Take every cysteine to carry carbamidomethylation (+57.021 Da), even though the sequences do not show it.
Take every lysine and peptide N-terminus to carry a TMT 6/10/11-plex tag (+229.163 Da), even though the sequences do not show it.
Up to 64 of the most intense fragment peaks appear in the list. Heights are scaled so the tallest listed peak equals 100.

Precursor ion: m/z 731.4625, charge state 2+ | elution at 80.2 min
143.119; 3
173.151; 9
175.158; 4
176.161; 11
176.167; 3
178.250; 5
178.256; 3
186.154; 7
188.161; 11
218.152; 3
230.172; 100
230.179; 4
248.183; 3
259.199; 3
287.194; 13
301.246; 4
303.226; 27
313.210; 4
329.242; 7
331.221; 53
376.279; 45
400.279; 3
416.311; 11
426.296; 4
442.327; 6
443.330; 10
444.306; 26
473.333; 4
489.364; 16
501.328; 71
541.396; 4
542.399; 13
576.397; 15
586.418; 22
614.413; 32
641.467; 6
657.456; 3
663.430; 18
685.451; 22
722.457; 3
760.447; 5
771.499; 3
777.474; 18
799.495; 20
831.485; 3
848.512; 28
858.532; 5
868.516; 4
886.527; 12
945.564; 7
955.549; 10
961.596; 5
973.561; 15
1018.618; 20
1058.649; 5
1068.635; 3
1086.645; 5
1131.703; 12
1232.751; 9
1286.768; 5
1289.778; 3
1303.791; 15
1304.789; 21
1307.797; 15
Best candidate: TLGIANSSIK
Match probability: 0.99
Theoretical neutral mass: 1460.8968 Da
Share of listed intensity explained: 76%
Bond coverage: 9 of 9
Protein: Extracellular solute-binding protein family 1 (Dhaf_4723, B8FYW6)
Protein positions: 280-289
Organism: Desulfitobacterium hafniense
Ion assignments:
cleaved tag 230.172
a1 303.226
b1 331.221
y1 376.279
a2 416.311
b2-H2O 426.296
b2 444.306
a3 473.333
y2 489.364
b3 501.328
y3 576.397
a4 586.418
b4 614.413
a5 657.456
y4 663.430
b5 685.451
precursor-H2O++ 722.457
y5-NH3 760.447
a6 771.499
y5 777.474
b6 799.495
y6-NH3 831.485
y6 848.512
a7 858.532
b7-H2O 868.516
b7 886.527
a8 945.564
b8-H2O 955.549
y7 961.596
b8 973.561
y8 1018.618
a9 1058.649
b9-H2O 1068.635
b9 1086.645
y9 1131.703

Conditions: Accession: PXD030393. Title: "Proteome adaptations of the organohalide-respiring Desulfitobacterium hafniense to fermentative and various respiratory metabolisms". Sample origin: Desulfitobacterium hafniense DCB-2. The sample: strain: DCB-2; material: cells; extract: OFF-Gel peptide fraction; fraction: 12. Protease: trypsin. Mass spectrometer: Orbitrap Fusion Lumos. Fragmentation method: HCD.